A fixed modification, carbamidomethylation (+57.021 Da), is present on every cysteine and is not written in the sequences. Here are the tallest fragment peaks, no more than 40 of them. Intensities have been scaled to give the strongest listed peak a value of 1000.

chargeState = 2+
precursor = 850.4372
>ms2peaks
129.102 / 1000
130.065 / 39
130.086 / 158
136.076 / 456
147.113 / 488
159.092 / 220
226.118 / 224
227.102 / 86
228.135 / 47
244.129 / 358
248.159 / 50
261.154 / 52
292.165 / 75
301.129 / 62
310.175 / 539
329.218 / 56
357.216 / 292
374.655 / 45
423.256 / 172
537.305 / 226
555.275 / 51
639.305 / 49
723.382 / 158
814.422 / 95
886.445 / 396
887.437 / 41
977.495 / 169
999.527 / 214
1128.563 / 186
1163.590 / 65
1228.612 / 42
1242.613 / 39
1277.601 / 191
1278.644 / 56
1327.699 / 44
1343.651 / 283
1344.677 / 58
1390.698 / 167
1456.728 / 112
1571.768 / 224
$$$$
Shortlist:
1. KDITNEIYWNLYK (very high)
Modified residues: none
Chemical formula: C80H118N18O23
Bonds covered: 12 of 12
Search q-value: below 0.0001
Source protein: Large ribosomal subunit protein eL19 (rpl19e, A0A060HKY7)
Position in protein: 114-126
Measured neutral mass: 1698.860 Da
Order not fixed by the main ion series: none
Peak annotations: 129.102 = y1-H2O, 130.086 = y1-NH3, 136.076 = Y immonium, 147.113 = y1, 159.092 = W immonium, 226.118 = b2-H2O, 227.102 = b2-NH3, 228.135 = int NL, 244.129 = b2, 292.165 = y2-H2O, 301.129 = int WN, 310.175 = y2, 329.218 = a3, 357.216 = b3, 423.256 = y3, 537.305 = y4, 555.275 = b5-NH3, 639.305 = b10^2+, 723.382 = y5, 814.422 = b7, 886.445 = y6, 977.495 = b8, 999.527 = y7, 1128.563 = y8, 1163.590 = b9, 1242.613 = y9, 1277.601 = b10, 1343.651 = y10, 1390.698 = b11, 1456.728 = y11, 1571.768 = y12

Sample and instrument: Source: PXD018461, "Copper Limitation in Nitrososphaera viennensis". Taxonomy: Nitrososphaera viennensis EN76. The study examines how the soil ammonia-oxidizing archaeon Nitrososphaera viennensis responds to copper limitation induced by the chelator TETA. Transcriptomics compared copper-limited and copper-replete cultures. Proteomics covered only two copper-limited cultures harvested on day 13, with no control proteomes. The sample: strain: EN76; material: cells; treatment: copper limitation (TETA chelator); time: 13 days; extract: TRIzol protein extract. The peptides come from proteins digested with trypsin. Spectra from Q Exactive Plus. The software merged each recognised isotope cluster into one peak at charge 1.